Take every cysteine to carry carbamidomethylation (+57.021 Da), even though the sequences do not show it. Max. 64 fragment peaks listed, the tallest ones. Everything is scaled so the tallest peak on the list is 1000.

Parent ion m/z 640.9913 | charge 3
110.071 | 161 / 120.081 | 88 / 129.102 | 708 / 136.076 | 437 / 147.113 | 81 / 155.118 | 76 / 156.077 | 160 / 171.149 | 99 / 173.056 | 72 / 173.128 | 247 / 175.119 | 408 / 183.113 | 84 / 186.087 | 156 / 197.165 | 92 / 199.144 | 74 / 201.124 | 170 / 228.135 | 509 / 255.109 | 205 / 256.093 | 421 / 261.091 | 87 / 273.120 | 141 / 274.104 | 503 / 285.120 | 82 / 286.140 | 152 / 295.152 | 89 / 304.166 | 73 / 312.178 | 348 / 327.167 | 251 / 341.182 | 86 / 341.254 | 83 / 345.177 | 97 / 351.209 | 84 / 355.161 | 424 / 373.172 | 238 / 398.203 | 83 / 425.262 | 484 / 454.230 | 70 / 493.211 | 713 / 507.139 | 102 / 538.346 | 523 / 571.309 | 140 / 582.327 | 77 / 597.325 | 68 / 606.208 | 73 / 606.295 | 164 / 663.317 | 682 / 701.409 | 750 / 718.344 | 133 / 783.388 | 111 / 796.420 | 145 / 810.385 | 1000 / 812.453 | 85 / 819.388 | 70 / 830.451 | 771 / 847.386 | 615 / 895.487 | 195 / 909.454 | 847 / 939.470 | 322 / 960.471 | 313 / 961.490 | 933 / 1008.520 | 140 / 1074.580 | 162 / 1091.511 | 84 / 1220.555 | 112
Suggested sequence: KIVDDM[Oxidation]ELMEYLIHR
Certainty: very strong, 99%
PTMs: oxidation on M6; Formula: C84H137N21O26S2; Explained intensity: 41%; Cleavages seen: 11 of 14; Cleavage: one end was not made by the enzyme; Residues the ladder does not order: K1-V3
What each peak is: y1 +R at 175.12, y2 +H at 312.18, y3 +I at 425.26, y4 +L at 538.35, y5 +Y at 701.41, y5++ at 351.21, y6 +E at 830.45, y7 +M at 961.49, y8 +L at 1074.58, b3 +KIV at 341.25, b5 +DD at 571.31, b6 +M[Oxidation] at 718.34, b7 +E at 847.39, b8 +L at 960.47, b9 +M at 1091.51, b10 +E at 1220.56, y2-NH3 at 295.15, b7-CH4SO at 783.39, a7 at 819.39, internal-DDM[Oxidation]E at 507.14, immonium H at 110.07, immonium Y at 136.08

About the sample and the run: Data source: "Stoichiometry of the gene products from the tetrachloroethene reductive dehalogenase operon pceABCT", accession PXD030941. Sampled organism(s): Dehalobacter restrictus. Proteolytic enzyme: trypsin. Precursors were fragmented using HCD; instrument: Orbitrap Exploris 480.